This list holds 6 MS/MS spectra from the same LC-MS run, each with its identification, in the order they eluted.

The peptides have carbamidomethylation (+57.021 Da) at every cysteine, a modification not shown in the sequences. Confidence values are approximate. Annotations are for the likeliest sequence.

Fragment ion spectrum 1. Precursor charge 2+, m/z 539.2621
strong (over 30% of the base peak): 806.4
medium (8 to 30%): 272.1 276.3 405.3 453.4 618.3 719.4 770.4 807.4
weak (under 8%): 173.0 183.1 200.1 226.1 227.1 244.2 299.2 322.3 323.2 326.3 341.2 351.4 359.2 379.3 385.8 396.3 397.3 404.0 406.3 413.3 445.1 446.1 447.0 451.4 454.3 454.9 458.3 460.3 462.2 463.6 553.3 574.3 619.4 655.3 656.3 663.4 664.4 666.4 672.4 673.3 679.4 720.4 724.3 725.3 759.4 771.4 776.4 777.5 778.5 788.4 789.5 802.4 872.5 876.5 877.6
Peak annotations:
276.3: y2 +TR
405.3: y3 +E
618.3: y5 +NV
719.4: y6 +T
806.4: y7 +S
453.4: y8++ +V
173.0: b2 +DG
272.1: b3 +V
359.2: b4 +S
460.3: b5 +T
574.3: b6 +N
673.3: b7 +V
802.4: b8 +E
788.4: y7-H2O
789.5: y7-NH3
341.2: b4-H2O
655.3: b7-H2O
244.2: a3
406.3: y3 13C
619.4: y5 13C
720.4: y6 13C
807.4: y7 13C
Likeliest peptide: DGVSTNVETR (prob. 0.99)
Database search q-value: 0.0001

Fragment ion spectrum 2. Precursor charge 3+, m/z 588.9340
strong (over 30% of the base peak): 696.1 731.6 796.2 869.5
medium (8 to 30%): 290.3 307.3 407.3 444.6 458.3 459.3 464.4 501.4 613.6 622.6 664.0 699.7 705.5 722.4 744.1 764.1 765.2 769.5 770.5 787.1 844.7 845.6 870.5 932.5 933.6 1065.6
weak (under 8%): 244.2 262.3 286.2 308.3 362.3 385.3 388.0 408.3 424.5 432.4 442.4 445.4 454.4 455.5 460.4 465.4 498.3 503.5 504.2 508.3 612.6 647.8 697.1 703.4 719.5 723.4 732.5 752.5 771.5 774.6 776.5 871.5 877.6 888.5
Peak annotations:
442.4: y4
703.4: y6 +M[Oxidation]N
774.6: y7 +A
888.5: y8 +N
444.6: y8++
501.4: y9++ +L
622.6: y11++ +EL
696.1: y12++ +M[Oxidation]
464.4: y12+++
731.6: y13++ +A
796.2: y14++ +E
877.6: b8
722.4: y13-H2O++
Likeliest peptide: SSEAM[Oxidation]ELLNAM[Oxidation]NTGHK (prob. 0.99)
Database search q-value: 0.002

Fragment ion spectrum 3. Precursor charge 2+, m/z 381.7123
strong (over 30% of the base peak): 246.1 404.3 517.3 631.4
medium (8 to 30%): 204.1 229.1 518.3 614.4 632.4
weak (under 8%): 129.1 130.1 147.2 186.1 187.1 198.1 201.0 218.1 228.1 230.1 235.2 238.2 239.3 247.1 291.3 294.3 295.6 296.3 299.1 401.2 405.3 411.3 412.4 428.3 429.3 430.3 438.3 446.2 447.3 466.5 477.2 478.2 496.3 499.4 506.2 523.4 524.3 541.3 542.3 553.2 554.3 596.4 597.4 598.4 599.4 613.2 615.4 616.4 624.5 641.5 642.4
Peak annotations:
147.2: y1 +K
204.1: y2 +G
404.3: y4 +SI
517.3: y5 +L
631.4: y6 +N
246.1: b2 +MN
129.1: y1-H2O
186.1: y2-H2O
499.4: y5-H2O
614.4: y6-NH3
229.1: b2-NH3
429.3: b4-NH3
541.3: b5-H2O
405.3: y4 13C
430.3: b4-NH3 13C
518.3: y5 13C
615.4: y6-NH3 13C
632.4: y6 13C
Likeliest peptide: MNLSIGK (prob. 0.99)
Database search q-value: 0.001

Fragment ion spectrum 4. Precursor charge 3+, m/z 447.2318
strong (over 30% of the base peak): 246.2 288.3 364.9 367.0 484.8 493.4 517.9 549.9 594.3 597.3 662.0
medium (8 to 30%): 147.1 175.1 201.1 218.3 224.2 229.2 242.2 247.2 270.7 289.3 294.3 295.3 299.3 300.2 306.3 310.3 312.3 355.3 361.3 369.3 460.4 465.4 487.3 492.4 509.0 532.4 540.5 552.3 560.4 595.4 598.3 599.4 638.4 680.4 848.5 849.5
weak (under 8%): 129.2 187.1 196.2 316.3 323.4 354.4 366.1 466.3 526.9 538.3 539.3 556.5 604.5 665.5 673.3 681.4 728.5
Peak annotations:
175.1: y1 +R
288.3: y2 +L
540.5: y4 +HD
270.7: y4++
597.3: y5 +G
299.3: y5++
728.5: y6 +M
364.9: y6++
493.4: y8++ +QE
549.9: y9++ +L
367.0: y9+++
242.2: b2 +QL
355.3: b3 +L
526.9: b9++
224.2: b2-H2O
465.4: b4-H2O
460.4: b8-H2O++
517.9: b9-H2O++
598.3: y5 13C
Likeliest peptide: QLLQEMGHDLR (prob. 0.99)
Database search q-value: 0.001

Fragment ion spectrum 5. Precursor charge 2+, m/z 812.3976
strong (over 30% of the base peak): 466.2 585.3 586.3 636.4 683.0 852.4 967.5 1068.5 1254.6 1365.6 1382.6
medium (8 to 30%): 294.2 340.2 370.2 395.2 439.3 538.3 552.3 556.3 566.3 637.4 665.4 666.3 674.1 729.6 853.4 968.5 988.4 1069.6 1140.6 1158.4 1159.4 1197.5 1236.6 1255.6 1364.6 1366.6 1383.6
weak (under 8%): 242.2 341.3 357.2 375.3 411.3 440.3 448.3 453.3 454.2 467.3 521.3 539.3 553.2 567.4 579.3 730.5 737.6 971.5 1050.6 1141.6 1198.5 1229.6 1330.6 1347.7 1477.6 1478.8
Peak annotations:
294.2: y2 +FK
395.2: y3 +T
466.2: y4 +A
579.3: y5 +I
636.4: y6 +G
852.4: y8 +TD
967.5: y9 +D
1068.5: y10 +T
1197.5: y11 +E
1254.6: y12 +G
1382.6: y13 +Q
242.2: b2 +IQ
370.2: b3 +Q
556.3: b5 +GE
988.4: b9
1158.4: b11 +GI
1229.6: b12 +A
1330.6: b13 +T
1477.6: b14 +F
448.3: y4-H2O
1050.6: y10-H2O
1236.6: y12-H2O
1364.6: y13-H2O
1365.6: y13-NH3
683.0: y13-H2O++
538.3: b5-H2O
971.5: b9-NH3
1140.6: b11-H2O
467.3: y4 13C
637.4: y6 13C
853.4: y8 13C
968.5: y9 13C
1069.6: y10 13C
1159.4: b11 13C
1198.5: y11 13C
1255.6: y12 13C
1366.6: y13-NH3 13C
1383.6: y13 13C
1478.8: b14 13C
Likeliest peptide: IQQGETDTDGIATFK (prob. 0.99)
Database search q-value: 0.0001

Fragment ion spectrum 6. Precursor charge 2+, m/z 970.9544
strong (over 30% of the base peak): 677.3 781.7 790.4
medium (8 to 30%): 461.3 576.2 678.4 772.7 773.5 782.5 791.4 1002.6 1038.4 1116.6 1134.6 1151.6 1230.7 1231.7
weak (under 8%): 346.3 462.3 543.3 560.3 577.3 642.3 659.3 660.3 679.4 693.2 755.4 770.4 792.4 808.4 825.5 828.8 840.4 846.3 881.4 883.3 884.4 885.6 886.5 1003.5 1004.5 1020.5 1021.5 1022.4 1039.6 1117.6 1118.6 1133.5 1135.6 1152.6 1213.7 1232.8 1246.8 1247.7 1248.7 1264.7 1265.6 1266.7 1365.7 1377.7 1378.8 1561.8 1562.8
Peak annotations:
346.3: y3 +NGR
461.3: y4 +D
576.2: y5 +D
677.3: y6 +T
790.4: y7 +I
1002.6: y9 +VI
1116.6: y10 +N
1230.7: y11 +N
1377.7: y12 +F
1561.8: y14 +PS
781.7: y14++
825.5: b7
1038.4: b9 +NV
1151.6: b10 +I
1264.7: b11 +I
1365.7: b12 +T
659.3: y6-H2O
885.6: y8-H2O
1213.7: y11-NH3
772.7: y14-H2O++
693.2: b6-H2O
808.4: b7-NH3
1020.5: b9-H2O
1021.5: b9-NH3
1133.5: b10-H2O
1134.6: b10-NH3
1246.8: b11-H2O
1247.7: b11-NH3
462.3: y4 13C
577.3: y5 13C
678.4: y6 13C
791.4: y7 13C
1003.5: y9 13C
1022.4: b9-NH3 13C
1039.6: b9 13C
1117.6: y10 13C
1135.6: b10-NH3 13C
1152.6: b10 13C
1231.7: y11 13C
1248.7: b11-NH3 13C
1265.6: b11 13C
1378.8: y12 13C
1562.8: y14 13C
Likeliest peptide: YSEPSFNNVIITDDNGR (prob. 0.99)
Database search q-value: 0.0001

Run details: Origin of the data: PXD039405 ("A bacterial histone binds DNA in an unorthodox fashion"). Sample conditions: organism: Bdellovibrio bacteriovorus; material: cells; extract: sucrose gradient top fraction (soluble cytosolic proteins); method: LTQ Orbitrap Velos, CID, 120 min stepped gradient. Digestion protease: trypsin. For these spectra the fragmentation method was CID. Low-resolution MS/MS; allow 0.5 m/z on fragment masses.